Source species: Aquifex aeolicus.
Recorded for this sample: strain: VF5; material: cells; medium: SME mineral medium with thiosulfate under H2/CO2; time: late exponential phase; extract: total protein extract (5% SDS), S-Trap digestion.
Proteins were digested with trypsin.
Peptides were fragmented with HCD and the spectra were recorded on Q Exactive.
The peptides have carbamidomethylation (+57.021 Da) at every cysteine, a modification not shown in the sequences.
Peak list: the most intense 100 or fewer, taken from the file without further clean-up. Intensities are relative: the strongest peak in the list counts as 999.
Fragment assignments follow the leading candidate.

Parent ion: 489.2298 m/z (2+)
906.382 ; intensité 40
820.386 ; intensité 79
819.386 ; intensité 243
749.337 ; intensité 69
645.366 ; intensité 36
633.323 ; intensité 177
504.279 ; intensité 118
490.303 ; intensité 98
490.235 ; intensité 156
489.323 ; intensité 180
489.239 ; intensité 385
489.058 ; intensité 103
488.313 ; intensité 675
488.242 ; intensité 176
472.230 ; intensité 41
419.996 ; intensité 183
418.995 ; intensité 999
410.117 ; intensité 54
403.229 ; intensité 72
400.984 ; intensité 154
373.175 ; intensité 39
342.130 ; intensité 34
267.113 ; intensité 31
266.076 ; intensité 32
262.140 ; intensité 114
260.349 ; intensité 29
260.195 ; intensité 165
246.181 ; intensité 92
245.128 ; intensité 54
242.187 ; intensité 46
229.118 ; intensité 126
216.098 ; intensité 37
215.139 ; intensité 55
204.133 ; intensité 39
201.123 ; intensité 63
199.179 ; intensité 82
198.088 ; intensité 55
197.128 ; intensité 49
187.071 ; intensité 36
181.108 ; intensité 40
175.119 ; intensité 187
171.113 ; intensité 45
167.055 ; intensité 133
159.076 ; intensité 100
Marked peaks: y1 +R (175.12); y3 +LD (403.23); y4 +T (504.28); y5 +E (633.32); y7 +GE (819.39); b2 +GT (159.08); b3 +G (216.10); y6-NH3²⁺ (373.18); b3-H2O (198.09); y7 M+1 (820.39)
Best match: GTGEETLDR
P(correct): 99%
Chemical formula: C38H64N12O18
Calculated mass: 976.4462 Da
Precursor error: -1.1 ppm
Bond coverage: 6 of 8
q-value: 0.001
Taxon: Aquifex aeolicus
Residues whose order the peaks leave open: G1-T2, L7-D8